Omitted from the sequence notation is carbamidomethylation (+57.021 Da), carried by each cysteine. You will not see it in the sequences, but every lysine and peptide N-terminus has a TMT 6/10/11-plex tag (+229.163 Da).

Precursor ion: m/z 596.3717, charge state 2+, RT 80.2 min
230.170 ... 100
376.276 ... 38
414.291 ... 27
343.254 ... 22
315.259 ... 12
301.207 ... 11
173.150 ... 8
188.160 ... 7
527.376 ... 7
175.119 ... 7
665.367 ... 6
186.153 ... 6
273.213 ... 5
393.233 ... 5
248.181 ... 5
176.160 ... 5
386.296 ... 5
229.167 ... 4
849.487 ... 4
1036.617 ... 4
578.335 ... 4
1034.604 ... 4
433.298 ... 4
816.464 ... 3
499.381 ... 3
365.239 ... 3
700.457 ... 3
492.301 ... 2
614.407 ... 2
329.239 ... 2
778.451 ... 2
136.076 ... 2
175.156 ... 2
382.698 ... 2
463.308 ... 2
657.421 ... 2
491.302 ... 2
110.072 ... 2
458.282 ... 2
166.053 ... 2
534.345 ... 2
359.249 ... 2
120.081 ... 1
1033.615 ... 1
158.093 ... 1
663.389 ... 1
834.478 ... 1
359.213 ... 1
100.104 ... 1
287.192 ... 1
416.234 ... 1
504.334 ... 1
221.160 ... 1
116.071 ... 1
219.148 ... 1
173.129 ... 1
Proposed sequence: LAISSDK
Probability: 0.98
Modified residues: only the fixed ones | Elemental formula: C47[13C]8H96N10[15N]2O16 | Calculated mass: 1190.7276 Da | Precursor mass error: +1.0 ppm | Explained intensity: 67%
Matched peaks: 376.276 y(1) | 491.302 y(2) | 578.335 y(3) | 665.367 y(4) | 778.451 y(5) | 849.487 y(6) | 343.254 b(1) | 414.291 b(2) | 527.376 b(3) | 614.407 b(4) | 816.464 b(6) | 359.249 y(1)-NH3 | 315.259 a(1) | 386.296 a(2) | 499.381 a(3) | 230.170 tag ion

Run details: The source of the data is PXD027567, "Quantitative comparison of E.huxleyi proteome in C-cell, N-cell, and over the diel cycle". Taxon: Emiliania huxleyi. Protein cleavage by trypsin. Acquired on Q Exactive HF with HCD.